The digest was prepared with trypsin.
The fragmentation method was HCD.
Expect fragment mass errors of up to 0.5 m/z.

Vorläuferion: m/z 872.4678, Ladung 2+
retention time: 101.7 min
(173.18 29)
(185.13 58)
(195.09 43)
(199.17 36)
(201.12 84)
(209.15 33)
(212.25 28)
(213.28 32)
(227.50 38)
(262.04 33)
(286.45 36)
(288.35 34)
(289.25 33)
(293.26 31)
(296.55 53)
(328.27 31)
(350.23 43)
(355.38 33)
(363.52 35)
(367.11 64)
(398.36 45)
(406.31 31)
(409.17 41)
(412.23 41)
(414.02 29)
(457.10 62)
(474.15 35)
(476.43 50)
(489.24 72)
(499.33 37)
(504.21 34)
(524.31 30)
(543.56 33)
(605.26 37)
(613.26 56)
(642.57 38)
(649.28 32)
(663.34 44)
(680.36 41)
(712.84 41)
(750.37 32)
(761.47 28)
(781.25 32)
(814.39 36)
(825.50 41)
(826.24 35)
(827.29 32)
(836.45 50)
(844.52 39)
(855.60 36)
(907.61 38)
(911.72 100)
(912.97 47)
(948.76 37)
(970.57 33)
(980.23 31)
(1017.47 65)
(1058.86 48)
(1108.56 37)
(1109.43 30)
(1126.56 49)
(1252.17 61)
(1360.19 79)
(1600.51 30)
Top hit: EALAADDFPTQIALLR
Assignment confidence: 90%
Bond coverage: 4 of 15
Protein's organism: Deinococcus radiodurans
Neutral mass: 1742.921 Da
Fragment matches:
173.18 a_2+
201.12 b_2+
286.45 a_3+
288.35 y_2+
911.72 y_8+
1058.86 y_9+